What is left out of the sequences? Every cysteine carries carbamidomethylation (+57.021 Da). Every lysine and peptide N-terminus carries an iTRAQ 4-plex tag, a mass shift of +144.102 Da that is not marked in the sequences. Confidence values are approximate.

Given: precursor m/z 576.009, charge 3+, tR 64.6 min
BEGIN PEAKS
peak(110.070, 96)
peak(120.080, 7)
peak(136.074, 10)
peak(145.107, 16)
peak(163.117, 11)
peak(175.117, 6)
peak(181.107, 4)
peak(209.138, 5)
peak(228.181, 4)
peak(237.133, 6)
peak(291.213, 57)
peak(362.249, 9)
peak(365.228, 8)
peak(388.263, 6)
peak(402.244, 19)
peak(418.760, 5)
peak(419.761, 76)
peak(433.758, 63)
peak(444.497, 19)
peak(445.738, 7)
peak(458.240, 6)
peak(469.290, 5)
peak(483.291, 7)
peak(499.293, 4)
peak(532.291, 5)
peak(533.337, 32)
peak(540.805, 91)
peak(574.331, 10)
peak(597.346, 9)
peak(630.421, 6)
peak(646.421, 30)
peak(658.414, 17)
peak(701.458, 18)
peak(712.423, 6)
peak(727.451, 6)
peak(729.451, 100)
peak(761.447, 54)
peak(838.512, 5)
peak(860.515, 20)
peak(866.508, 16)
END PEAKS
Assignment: RMLLAHVDLIEK
Conf.: secure, 99%
PTMs: only the fixed ones
Formula: C72[13C]6H136N20[15N]2O19S
Calculated monoisotopic mass: 1725.0215 Da
Explained intensity: 78%
Backbone bonds with an ion: 7 of 11
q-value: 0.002
Protein: DNA-directed RNA polymerases I, II, and III subunit RPABC5 (POLR2L, P62875)
Residues: 47-58
Organism: Homo sapiens
Observed mass: 1725.005 Da
Stretches of unproven order: R1-L4, I10-E11
Assigned peaks: 110.070 = imm. H; 145.107 = cleaved tag; 209.138 = internal HV-CO; 237.133 = internal HV; 291.213 = y1; 365.228 = b5++; 402.244 = y2-H2O; 433.758 = b6++; 483.291 = b7++; 499.293 = y7++; 532.291 = b8-NH3++; 533.337 = y3; 540.805 = b8++; 597.346 = b9++; 630.421 = a4; 646.421 = y4; 658.414 = b4; 701.458 = a5; 712.423 = b5-NH3; 729.451 = b5; 761.447 = y5; 838.512 = a6; 860.515 = y6; 866.508 = b6

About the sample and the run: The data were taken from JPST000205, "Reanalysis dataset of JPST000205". Derived from Homo sapiens. The sample: strain: HCT116; material: cells; health: colorectal cancer; itraq mix: metastatic clone (116, 117) vs non-metastatic parent clone (114, 115). The protease here was trypsin. The instrument in this experiment was LTQ Orbitrap Velos.